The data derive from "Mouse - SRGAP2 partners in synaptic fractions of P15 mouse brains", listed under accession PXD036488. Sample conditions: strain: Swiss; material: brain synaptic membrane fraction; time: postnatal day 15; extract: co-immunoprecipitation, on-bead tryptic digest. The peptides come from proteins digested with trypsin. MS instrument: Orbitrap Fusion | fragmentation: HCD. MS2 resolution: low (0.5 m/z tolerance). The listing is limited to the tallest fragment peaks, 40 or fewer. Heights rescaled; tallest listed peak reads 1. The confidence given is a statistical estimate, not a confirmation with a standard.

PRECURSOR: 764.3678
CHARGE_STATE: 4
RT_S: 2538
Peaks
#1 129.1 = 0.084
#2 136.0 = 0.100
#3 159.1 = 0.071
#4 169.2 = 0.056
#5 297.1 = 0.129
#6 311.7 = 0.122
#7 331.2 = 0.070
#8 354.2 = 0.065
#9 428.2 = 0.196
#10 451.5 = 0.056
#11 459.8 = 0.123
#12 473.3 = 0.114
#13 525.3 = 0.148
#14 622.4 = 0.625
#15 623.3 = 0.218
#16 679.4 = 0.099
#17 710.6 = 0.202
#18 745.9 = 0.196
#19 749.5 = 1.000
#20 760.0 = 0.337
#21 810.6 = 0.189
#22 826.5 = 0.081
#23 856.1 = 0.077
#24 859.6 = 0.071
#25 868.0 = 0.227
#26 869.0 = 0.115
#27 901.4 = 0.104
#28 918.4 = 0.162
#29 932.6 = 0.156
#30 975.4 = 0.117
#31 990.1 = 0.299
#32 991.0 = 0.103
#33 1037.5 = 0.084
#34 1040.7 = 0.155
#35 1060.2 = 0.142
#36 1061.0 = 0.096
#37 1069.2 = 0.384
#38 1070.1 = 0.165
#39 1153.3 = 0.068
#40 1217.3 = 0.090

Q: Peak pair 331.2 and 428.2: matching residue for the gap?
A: The separation is 97.0, consistent with proline (P) at residue mass 97.1.

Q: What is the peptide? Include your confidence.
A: M(ox)GRFPVREDLSDVTDEDTGPAQPPPPSK
Certainty: 0.99

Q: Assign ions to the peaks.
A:
m/z 129.1: y1-H2O
m/z 311.7: y6^2+
m/z 331.2: y3
m/z 428.2: y4
m/z 459.8: y9^2+
m/z 525.3: y5
m/z 622.4: y6
m/z 623.3: y6 13C
m/z 710.6: b12^2+
m/z 810.6: b14^2+
m/z 868.0: b15^2+
m/z 901.4: y9-NH3
m/z 918.4: y9
m/z 932.6: b16^2+
m/z 975.4: y10
m/z 990.1: b17^2+
m/z 1040.7: b18^2+
m/z 1060.2: b19-H2O^2+
m/z 1069.2: b19^2+
m/z 1153.3: b21^2+
m/z 1217.3: b22^2+